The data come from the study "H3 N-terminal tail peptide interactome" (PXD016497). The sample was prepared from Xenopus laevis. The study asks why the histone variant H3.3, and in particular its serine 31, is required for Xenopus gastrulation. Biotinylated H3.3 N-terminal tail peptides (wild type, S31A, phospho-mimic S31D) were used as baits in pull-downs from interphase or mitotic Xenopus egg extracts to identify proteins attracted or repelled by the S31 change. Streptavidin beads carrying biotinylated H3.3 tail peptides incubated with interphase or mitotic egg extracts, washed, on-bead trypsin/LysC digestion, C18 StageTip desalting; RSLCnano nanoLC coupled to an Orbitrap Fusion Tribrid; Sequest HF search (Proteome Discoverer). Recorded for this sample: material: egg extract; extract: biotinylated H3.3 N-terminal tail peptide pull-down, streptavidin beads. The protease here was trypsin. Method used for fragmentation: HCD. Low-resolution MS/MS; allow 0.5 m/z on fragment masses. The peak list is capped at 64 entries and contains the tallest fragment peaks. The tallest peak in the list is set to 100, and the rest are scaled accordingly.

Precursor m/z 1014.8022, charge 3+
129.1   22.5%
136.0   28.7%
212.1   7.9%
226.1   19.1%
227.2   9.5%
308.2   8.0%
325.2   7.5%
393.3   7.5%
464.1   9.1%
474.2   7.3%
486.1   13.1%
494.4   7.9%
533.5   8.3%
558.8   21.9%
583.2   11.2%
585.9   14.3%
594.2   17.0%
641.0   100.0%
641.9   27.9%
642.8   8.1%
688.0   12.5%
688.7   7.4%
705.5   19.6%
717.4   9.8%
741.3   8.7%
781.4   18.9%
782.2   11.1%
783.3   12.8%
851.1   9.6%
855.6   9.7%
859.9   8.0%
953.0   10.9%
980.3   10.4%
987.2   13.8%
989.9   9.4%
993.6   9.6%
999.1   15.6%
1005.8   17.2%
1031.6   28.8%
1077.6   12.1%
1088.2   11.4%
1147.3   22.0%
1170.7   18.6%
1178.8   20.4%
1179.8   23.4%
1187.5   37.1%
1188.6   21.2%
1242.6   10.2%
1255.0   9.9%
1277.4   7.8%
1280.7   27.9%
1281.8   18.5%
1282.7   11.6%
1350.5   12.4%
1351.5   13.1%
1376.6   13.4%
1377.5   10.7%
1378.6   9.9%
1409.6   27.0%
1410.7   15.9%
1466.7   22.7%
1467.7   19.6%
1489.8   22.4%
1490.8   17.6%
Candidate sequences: {"NTMHVSMADEAYLIGPAASQQSYLAMDK": 0.90}
Modified residues: none
Theoretical neutral mass: 3041.3933 Da
Matched intensity: 39%
Bonds covered: 11 of 27
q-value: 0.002
Order taken from the database: N1-V5, S6-D9, P16-A18, Q20-L24, M26-K28
Annotation: 129.1 -> y(1)-H2O | 136.0 -> Imm-Y | 393.3 -> y(3) | 464.1 -> y(4) | 494.4 -> b(9)++ | 558.8 -> b(10)++ | 583.2 -> b(5) | 585.9 -> y(10)++ | 594.2 -> b(11)++ | 705.5 -> y(13)++ | 781.4 -> y(15)-H2O++ | 783.3 -> b(7)-H2O | 980.3 -> b(19)++ | 987.2 -> b(9) | 1170.7 -> y(10) | 1187.5 -> b(11) | 1188.6 -> b(11) isotope | 1350.5 -> b(12) | 1351.5 -> b(12) isotope | 1409.6 -> y(13) | 1410.7 -> y(13) isotope | 1466.7 -> y(14) | 1467.7 -> y(14) isotope